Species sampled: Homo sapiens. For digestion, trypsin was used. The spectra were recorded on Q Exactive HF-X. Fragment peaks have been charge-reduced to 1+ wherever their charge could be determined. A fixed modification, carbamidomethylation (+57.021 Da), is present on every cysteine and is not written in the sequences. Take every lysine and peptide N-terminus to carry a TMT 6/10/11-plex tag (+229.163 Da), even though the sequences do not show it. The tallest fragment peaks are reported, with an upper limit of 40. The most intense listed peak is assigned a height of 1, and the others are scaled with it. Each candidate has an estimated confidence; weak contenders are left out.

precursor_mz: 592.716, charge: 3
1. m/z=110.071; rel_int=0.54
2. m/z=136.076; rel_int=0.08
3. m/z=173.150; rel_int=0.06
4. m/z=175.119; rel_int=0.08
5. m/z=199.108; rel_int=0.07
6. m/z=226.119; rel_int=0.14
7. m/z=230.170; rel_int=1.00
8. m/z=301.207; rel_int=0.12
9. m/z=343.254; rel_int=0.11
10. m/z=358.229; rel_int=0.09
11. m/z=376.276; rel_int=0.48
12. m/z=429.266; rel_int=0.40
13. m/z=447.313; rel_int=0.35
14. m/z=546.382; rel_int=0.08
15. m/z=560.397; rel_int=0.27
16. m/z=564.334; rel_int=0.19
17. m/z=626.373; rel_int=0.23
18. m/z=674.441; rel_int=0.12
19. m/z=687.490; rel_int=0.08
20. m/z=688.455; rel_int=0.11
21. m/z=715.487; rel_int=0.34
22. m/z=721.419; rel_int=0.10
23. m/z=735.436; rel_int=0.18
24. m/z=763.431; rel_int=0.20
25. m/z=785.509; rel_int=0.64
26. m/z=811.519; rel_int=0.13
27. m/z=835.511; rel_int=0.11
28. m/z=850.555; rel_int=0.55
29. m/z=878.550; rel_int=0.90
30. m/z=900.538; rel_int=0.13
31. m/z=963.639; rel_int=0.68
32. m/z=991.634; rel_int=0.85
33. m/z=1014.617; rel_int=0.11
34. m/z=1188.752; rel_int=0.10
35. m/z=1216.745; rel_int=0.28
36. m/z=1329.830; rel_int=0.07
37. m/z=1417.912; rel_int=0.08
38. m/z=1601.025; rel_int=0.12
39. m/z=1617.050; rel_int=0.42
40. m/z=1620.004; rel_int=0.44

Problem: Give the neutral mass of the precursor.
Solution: It comes to 1775.126 Da, via (m/z − 1.00728) × 3.

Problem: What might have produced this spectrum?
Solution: QKYLPQLAK (99%)

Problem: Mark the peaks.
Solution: 376.276 = y1+, 447.313 = y2+, 560.397 = y3+, 688.455 = y4+, 785.509 = y5+, 358.229 = b1+, 715.487 = b2+, 878.550 = b3+, 991.634 = b4+, 1216.745 = b6+, 1329.830 = b7+, 687.490 = a2+, 850.555 = a3+, 963.639 = a4+, 1188.752 = a6+, 226.119 = int. PQ, 136.076 = Y immonium, 230.170 = whole tag

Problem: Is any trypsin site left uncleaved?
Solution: 1, after K2.

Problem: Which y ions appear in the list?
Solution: y1, y2, y3, y4 and y5.